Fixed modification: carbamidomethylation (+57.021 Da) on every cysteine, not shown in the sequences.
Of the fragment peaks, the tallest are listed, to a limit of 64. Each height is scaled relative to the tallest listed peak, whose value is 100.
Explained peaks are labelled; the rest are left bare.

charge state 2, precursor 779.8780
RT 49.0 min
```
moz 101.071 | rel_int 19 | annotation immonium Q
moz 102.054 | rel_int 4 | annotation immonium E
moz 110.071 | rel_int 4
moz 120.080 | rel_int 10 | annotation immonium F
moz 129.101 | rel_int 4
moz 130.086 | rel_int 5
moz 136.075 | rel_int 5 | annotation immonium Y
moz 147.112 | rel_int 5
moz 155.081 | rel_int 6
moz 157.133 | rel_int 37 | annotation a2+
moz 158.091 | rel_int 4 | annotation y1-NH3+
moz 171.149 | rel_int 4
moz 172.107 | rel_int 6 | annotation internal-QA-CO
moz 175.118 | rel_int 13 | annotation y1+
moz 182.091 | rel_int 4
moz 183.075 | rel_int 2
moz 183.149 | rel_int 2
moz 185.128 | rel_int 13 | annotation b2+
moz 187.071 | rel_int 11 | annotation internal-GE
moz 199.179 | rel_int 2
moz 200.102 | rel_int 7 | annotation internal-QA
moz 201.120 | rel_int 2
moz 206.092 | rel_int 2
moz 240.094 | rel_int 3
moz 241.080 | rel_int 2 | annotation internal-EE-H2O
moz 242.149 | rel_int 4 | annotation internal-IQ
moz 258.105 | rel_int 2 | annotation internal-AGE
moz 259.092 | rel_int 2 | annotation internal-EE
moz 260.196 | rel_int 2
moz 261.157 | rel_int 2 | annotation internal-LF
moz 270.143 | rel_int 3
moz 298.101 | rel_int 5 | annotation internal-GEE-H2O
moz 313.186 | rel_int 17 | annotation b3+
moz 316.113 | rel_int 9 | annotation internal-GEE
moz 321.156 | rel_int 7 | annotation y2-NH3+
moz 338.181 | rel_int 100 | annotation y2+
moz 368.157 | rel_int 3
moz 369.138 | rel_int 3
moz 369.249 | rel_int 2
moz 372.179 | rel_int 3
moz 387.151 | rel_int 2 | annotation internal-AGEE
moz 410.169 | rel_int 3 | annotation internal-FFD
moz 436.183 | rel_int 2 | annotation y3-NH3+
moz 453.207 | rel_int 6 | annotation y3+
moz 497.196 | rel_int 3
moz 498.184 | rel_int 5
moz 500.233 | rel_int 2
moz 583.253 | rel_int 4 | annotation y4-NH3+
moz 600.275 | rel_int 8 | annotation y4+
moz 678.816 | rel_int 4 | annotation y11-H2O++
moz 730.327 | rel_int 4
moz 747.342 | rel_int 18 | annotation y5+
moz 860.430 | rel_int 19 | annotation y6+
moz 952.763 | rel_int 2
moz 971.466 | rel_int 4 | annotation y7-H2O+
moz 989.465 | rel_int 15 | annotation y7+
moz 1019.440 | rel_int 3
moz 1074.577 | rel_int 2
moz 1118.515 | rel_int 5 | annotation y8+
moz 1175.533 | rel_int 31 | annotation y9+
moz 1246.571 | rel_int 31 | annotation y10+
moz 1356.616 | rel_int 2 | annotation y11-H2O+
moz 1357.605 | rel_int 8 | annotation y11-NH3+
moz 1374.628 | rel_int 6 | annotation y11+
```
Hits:
1. AIQAGEELFFDYR	0.99
Calculated monoisotopic mass: 1557.7464 Da
Error: -3.1 ppm
Intensity explained: 84%
Bond coverage: 11 of 12
Neutral mass: 1557.741 Da

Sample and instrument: Fragmentation used: HCD. Sample: chemically synthesised peptides.